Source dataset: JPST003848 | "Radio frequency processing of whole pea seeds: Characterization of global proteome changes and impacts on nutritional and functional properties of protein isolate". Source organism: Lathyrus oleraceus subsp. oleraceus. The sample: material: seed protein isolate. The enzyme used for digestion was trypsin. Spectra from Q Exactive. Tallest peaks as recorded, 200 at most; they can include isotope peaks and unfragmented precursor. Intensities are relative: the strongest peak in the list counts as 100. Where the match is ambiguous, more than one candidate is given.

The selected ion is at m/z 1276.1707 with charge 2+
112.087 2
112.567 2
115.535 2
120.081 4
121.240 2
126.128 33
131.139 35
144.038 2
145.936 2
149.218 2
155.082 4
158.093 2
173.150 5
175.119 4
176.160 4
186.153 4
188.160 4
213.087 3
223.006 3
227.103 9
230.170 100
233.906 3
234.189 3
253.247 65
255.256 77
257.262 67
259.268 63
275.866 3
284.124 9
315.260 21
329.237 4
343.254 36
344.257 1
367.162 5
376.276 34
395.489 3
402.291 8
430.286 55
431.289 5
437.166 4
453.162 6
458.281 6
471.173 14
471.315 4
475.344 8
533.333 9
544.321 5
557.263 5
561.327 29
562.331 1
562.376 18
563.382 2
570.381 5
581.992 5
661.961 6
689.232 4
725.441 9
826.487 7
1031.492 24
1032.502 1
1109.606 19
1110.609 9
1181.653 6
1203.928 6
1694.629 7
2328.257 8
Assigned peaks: y1 at 376.276 | y2 at 475.344 | y3 at 562.376 | y4 at 725.441 | y5 at 826.487 | y8 at 1109.606 | b1 at 343.254 | b2 at 430.286 | b3 at 561.327 | b7 at 1031.492 | a1 at 315.260 | a2 at 402.291 | a3 at 533.333 | int PGE at 284.124 | int PEED at 471.173 | tag ion at 230.170 | reporter at 126.128 | reporter at 131.139 | b1 M+1 at 344.257 | b2 M+1 at 431.289 | b3 M+1 at 562.331 | y3 M+1 at 563.382 | b7 M+1 at 1032.502 | y8 M+1 at 1110.609
Suggested sequence: (tmt)-ISMPEEDLLNAPGETYSVK(tmt) [99%]
Modifications: a TMT 6/10/11-plex tag on the N-terminus and a TMT 6/10/11-plex tag on K19
Chemical formula: C107[13C]8H185N23[15N]2O37S
Mass error: -1.0 ppm
Share of listed intensity explained: 53%
Backbone bonds with an ion: 10 of 18
Neutral mass: 2550.327 Da